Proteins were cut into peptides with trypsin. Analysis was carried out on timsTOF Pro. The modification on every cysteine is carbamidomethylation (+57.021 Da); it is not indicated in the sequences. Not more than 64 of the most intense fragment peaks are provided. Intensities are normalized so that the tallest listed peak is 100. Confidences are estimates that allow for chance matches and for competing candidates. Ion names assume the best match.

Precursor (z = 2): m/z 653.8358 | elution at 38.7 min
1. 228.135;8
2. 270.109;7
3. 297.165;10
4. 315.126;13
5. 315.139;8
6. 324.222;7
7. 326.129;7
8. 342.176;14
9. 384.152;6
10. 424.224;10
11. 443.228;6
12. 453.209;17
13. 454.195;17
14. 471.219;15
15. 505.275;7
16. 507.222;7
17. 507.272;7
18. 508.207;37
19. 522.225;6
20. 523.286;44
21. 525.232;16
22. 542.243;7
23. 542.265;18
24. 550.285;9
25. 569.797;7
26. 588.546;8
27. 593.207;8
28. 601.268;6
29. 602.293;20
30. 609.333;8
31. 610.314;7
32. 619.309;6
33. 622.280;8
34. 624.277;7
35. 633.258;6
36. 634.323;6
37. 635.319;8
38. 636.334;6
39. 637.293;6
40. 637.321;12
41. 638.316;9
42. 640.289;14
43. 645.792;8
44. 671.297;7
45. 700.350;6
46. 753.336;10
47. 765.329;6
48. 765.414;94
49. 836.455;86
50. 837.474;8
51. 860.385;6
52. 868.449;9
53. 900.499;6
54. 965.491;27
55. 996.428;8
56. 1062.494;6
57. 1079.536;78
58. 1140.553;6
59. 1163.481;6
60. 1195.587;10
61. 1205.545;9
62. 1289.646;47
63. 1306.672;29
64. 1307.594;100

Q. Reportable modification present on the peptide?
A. No modification to report.

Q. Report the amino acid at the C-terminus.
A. K = lysine.

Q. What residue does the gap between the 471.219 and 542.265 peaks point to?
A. It works out to 71.046, which fits alanine (A) (residue mass 71.037).

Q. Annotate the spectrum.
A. 424.224 y3 +NYK, 523.286 y4 +V, 765.414 y6 +LE, 836.455 y7 +A, 965.491 y8 +E, 1079.536 y9 +N, 228.135 b2 +LN, 342.176 b3 +N, 471.219 b4 +E, 542.265 b5 +A, 505.275 y4-18, 634.323 y5-18, 1062.494 y9-17, 453.209 b4-18, 454.195 b4-17, 525.232 b5-17, 637.321 b6-18, 638.316 b6-17, 443.228 a4

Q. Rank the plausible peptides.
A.
* LNNEALEVNYK, secure

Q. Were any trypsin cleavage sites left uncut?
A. No, none.

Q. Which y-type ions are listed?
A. y3, y4, y6, y7, y8 and y9.

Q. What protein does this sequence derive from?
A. Helix-turn-helix domain-containing protein (SAMN05444388_101657, A0A1M5H1C5), residues 359 to 369 (not unique: other genes encoding it, 1).